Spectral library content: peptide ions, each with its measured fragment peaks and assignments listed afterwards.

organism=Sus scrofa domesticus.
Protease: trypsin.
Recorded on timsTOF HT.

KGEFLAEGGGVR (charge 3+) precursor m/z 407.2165
1187.8500 <2>
855.4800 <4>
817.4860 <6>
814.4420 <11>
797.3220 <10>
713.2910 <3>
710.4100 <3>
701.3530 <3>
656.3470 <2>
655.2490 <3>
647.4810 <2>
646.3530 <65> "b6"
645.3320 <35> "y7"
638.3840 <3>
638.2910 <5>
633.2640 <2>
628.3070 <2> "y7-NH3"
627.3230 <11> "y7-H2O"
627.1820 <2>
619.3580 <3>
618.3690 <18>
611.3000 <3>
600.3440 <3>
575.3070 <100>
574.2930 <47> "y6"
570.3350 <6>
556.2820 <23> "y6-H2O"
547.3150 <18>
529.3040 <6>
525.2260 <3>
524.3480 <3>
517.2630 <2>
506.0900 <2>
501.2150 <3>
490.2260 <3>
486.6160 <6>
486.2680 <3>
481.2780 <6>
474.1390 <2>
462.2360 <26> "b4"
460.2450 <2>
449.2470 <2>
447.2290 <8>
445.2490 <72> "y5"
438.1830 <5>
435.2380 <7>
434.2360 <5> "a4"
424.1100 <5>
422.2100 <3>
417.2110 <3>
392.5330 <3>
388.2280 <12> "y4"
387.2890 <4>
383.2210 <3>
371.1960 <7> "y8-NH3 2+"
359.6780 <4>
353.1190 <4>
331.2070 <9> "y3"
324.1630 <3>
314.1770 <5> "y3-NH3"
307.6830 <2>
297.1490 <2>
283.0940 <2>
224.0970 <3>
P(correct): 99%